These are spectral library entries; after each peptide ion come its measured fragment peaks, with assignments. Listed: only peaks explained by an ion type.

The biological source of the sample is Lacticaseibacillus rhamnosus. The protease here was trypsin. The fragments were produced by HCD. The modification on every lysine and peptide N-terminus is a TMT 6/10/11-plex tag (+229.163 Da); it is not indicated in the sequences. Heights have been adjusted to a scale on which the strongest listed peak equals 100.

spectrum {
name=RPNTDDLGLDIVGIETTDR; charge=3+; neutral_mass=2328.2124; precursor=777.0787
|mz|I (%)|Ion|
|---:|---:|---:|
|175.1193|23|y1|
|230.1704|15|intact tag|
|407.2240|18|b5^2|
|464.7397|34|b6^2|
|492.2420|6|y4|
|549.7927|10|b8^2|
|606.3322|7|b9^2|
|621.2852|11|y5|
|663.8469|100|b10^2|
|720.3888|18|b11^2|
|734.3665|7|y6|
|769.9210|5|b12^2|
|791.3895|41|y7|
|890.4537|28|y8|
|1003.5478|8|y9|
|1098.5830|8|b8|
|1118.5728|10|y10|
|1288.6730|8|y12|
|1326.6951|10|b10|
|1401.7483|5|y13|
}
ID confidence: firm, 99%

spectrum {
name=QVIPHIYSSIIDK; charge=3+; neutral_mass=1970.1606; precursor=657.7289
|mz|I (%)|Ion|
|---:|---:|---:|
|230.1699|31|intact tag|
|376.2753|67|y1|
|402.7500|68|b5^2|
|457.2979|22|b2|
|459.2921|30|b6^2|
|570.3816|100|b3|
|604.3857|35|y3|
|804.4907|32|b5|
|1054.5989|56|y7|
}
ID confidence: firm, 99%

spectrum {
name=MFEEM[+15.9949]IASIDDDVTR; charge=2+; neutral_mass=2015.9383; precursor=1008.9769
|mz|I (%)|Ion|
|---:|---:|---:|
|175.1190|14|y1|
|230.1700|25|intact tag|
|259.1403|6|y2-NH3|
|333.2148|5|a1|
|361.2104|13|b1|
|375.2348|18|y3|
|480.2852|4|a2|
|487.2359|4|y9-H2O^2|
|490.2625|16|y4|
|508.2765|4|b2|
|605.2886|17|y5|
|637.3204|12|b3|
|766.3672|12|b4|
|849.4059|6|b5-CH4SO|
|920.4311|6|y8|
|976.9780|100|parent-CH4SO^2|
|991.4711|8|y9|
|1033.5248|5|b7-CH4SO|
|1104.5562|9|y10|
|1187.5878|6|y11-CH4SO|
|1348.6619|4|b10-CH4SO|
|1592.7367|4|y14-CH4SO|
}
ID confidence: firm, 99%

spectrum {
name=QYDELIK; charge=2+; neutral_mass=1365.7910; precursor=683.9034
|mz|I (%)|Ion|
|---:|---:|---:|
|230.1703|100|intact tag|
|358.2285|41|b1|
|376.2754|52|y1|
|489.3581|16|y2|
|602.4437|16|y3|
|636.3182|51|b3|
|675.3894|18|parent-NH3^2|
|731.4894|42|y4|
|846.5030|19|y5|
|878.4463|32|b5|
|991.5343|23|b6|
|1009.5651|33|y6|
}
ID confidence: firm, 99%

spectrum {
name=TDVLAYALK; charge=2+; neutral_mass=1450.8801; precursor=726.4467
|mz|I (%)|Ion|
|---:|---:|---:|
|230.1701|70|intact tag|
|303.2222|8|a1|
|331.2184|18|b1|
|376.2756|52|y1|
|446.2449|100|b2|
|489.3596|33|y2|
|517.3183|7|a3|
|545.3134|43|b3|
|560.3965|38|y3|
|630.4021|8|a4|
|658.3975|44|b4|
|701.4425|5|a5|
|717.4424|11|parent-H2O^2|
|717.9466|13|parent-H2O^2 M+1|
|723.4608|36|y4|
|729.4342|46|b5|
|794.4970|39|y5|
|864.5043|5|a6|
|892.4963|32|b6|
|907.5825|29|y6|
|963.5363|33|b7|
|1006.6495|24|y7|
|1076.6117|11|b8|
|1077.6223|12|b8 M+1|
|1121.6763|9|y8|
|1122.6859|12|y8 M+1|
}
ID confidence: firm, 99%

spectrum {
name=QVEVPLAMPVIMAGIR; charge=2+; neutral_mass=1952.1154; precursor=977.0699
|mz|I (%)|Ion|
|---:|---:|---:|
|175.1190|11|y1|
|230.1700|24|intact tag|
|282.1823|5|PLA internal|
|310.2122|7|VPL internal|
|330.2336|15|a1|
|358.2291|45|b1|
|429.3020|8|a2|
|457.2964|24|b2|
|558.3456|12|a3|
|569.3094|5|b3-NH3|
|586.3409|100|b3|
|657.4156|13|a4|
|685.4089|64|b4|
|856.5100|13|y8|
|966.5831|12|b7|
|1058.5797|6|y10|
|1097.6222|16|b8|
|1268.7236|85|y12|
|1269.7240|87|y12 M+1|
|1367.8015|19|y13|
|1496.8268|17|y14|
|1595.9010|14|y15|
|1596.8949|22|y15 M+1|
}
ID confidence: firm, 99%